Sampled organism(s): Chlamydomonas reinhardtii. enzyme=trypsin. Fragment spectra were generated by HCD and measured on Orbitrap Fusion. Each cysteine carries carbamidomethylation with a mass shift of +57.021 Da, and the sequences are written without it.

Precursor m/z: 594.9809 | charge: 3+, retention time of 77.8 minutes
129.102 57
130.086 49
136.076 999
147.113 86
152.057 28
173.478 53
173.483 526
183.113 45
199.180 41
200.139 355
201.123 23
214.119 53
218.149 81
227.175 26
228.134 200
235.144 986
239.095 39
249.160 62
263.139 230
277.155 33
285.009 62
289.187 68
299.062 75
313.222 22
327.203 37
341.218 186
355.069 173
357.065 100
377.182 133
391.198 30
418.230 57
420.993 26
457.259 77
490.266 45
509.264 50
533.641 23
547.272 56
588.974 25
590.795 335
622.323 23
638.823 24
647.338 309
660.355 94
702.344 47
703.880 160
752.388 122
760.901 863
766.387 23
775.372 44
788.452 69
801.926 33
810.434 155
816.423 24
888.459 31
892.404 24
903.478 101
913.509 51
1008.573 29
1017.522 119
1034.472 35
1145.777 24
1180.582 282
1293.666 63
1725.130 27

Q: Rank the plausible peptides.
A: YVNLIYNDKLEEAAK (very high)

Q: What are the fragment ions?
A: 129.102 is y1-H2O; 130.086 is y1-NH3; 136.076 is immonium Y; 147.113 is y1; 199.180 is internal LI-CO; 200.139 is y2-H2O; 201.123 is y2-NH3; 214.119 is internal VN; 218.149 is y2; 227.175 is internal LI; 228.134 is internal NL; 235.144 is a2; 249.160 is internal IY-CO; 263.139 is b2; 277.155 is internal IY; 289.187 is y3; 327.203 is internal VNL; 341.218 is internal NLI; 377.182 is b3; 391.198 is internal IYN; 418.230 is y4; 490.266 is b4; 509.264 is y9^2+; 547.272 is y5; 588.974 is p-H2O^3+; 590.795 is y10^2+; 638.823 is y11-NH3^2+; 647.338 is y11^2+; 660.355 is y6; 703.880 is y12^2+; 752.388 is y13-NH3^2+; 760.901 is y13^2+; 788.452 is y7; 801.926 is y14-NH3^2+; 810.434 is y14^2+; 903.478 is y8; 1017.522 is y9; 1180.582 is y10; 1293.666 is y11

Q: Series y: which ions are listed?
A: y1, y2, y3, y4, y5, y6, y7, y8, y9, y10, y11, y12, y13 and y14.

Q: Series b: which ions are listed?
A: b2, b3 and b4.

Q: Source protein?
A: glutathione transferase (CHLRE_17g742300v5, A0A2K3CRU8), residues 102 to 116.